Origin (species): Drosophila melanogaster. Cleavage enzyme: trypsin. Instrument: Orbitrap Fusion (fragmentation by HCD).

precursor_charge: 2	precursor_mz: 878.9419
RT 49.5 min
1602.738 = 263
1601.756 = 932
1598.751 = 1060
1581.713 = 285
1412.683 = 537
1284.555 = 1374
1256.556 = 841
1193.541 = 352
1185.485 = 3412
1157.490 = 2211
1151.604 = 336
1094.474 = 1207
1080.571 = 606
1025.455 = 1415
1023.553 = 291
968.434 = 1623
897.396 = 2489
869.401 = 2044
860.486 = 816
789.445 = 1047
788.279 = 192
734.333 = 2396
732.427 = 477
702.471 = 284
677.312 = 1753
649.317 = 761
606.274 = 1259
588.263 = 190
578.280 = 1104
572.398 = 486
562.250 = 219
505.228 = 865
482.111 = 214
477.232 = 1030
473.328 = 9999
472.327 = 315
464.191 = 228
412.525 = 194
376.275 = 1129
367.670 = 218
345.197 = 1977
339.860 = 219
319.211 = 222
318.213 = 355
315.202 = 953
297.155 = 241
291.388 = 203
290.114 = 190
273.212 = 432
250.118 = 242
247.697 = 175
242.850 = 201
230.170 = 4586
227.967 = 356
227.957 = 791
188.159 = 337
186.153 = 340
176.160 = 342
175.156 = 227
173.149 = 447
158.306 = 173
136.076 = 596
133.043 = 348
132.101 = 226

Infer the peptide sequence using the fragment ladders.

Precursor m/z 878.9419 at 2+ works out to 1755.869 Da neutral mass.

y series from the C-terminal end, starting value H2O + H+ (19.018):
y1 376.275: +357.257 = K(+229.16)
y2 473.328: +97.053 = P
y3 572.398: +99.070 = V
y4 732.427: +160.029 = C(+57.02)
y5 789.445: +57.018 = G
y6 860.486: +71.041 = A
y7 1023.553: +163.067 = Y
y8 1080.571: +57.018 = G
y9 1151.604: +71.033 = A
y11 1412.683: +261.079 = possibly C(+57.02) + T, or M(+15.99) + N (order not shown)
Gap from the last y ion to MH+: 344.19 = tentatively D, after taking off the terminal +229.16

b ladder (N-terminus first), start = proton (1.007):
b1 345.197: +344.190 = tentatively D, after taking off the terminal +229.16
b2 505.228: +160.031 = C(+57.02)
b3 606.274: +101.046 = T
b4 677.312: +71.038 = A
b5 734.333: +57.021 = G
b6 897.396: +163.063 = Y
b7 968.434: +71.038 = A
b8 1025.455: +57.021 = G
b9 1185.485: +160.030 = C(+57.02)
b10 1284.555: +99.070 = V
End of the b ladder to MH+ - H2O: 454.31 = possibly K(+229.16) + P (order not shown)

Putting the steps together: <344.190>C(cam)TAGYAGC(cam)VPK(tmt). This is not a full sequence.

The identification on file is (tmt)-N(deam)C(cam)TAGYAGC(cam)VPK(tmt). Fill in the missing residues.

Gap 344.190 -> (tmt)-N(deam) (344.190)
Total: 1755.869 Da calculated, 1755.869 Da from the precursor.

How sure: 0.99
Fragment matches:
y2 473.328
intact tag 230.170
b9 1185.485
b6 897.396
b5 734.333
a9 1157.490
a6 869.401
b1 345.197
b4 677.312
b7 968.434
b8 1025.455
b10 1284.555
b3 606.274
y1 376.275
a3 578.280
y5 789.445
a2 477.232
b2 505.228
a10 1256.556
y6 860.486
a4 649.317
y8 1080.571
immonium Y 136.076
y11 1412.683
y3 572.398
y4 732.427
immonium C(cam) 133.043
y9 1151.604
y7 1023.553
b3-H2O 588.263